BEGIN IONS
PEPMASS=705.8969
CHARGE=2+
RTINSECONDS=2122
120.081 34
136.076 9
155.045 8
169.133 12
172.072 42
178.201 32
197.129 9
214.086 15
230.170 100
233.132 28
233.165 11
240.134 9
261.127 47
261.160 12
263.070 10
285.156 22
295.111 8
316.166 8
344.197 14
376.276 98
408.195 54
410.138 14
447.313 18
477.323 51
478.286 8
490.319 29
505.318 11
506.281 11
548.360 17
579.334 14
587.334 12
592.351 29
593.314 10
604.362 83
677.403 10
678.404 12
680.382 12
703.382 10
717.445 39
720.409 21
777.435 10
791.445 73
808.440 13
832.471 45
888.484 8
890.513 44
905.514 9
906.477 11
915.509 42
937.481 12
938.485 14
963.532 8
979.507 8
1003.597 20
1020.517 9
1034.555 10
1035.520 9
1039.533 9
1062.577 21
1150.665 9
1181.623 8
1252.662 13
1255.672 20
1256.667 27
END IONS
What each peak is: y_1 376.276 | y_2 505.318 | y_6 905.514 | y_7 1034.555 | b_2 506.281 | b_3 593.314 | b_5 777.435 | b_6 906.477 | b_7 1035.520 | y_4-H2O^2 344.197 | a_2 478.286 | Imm-F 120.081 | whole tag 230.170
Interpretation: [+229.1629]-FESLAEEK[+229.1629], probability 99%
Formula: C58[13C]8H105N11[15N]2O20
Calculated monoisotopic mass: 1409.7808 Da
Share of listed intensity explained: 23%
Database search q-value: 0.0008
Protein match: Hematopoietic lineage cell-specific protein (Hcls1, P49710)
Protein positions: 242-249
Stretches of unproven order: L4-A5

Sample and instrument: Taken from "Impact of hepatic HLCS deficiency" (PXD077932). Material from Mus musculus was analysed. The sample: run type: fraction series; material: liver; genotype: Hlcs floxed; time: 24 h fasted; tmt mix: eGFP-injected control and iCre-injected Hlcs liver knockout; fraction: 1. The digesting enzyme was trypsin. The spectra come from Orbitrap Fusion Lumos, and fragmentation was by HCD.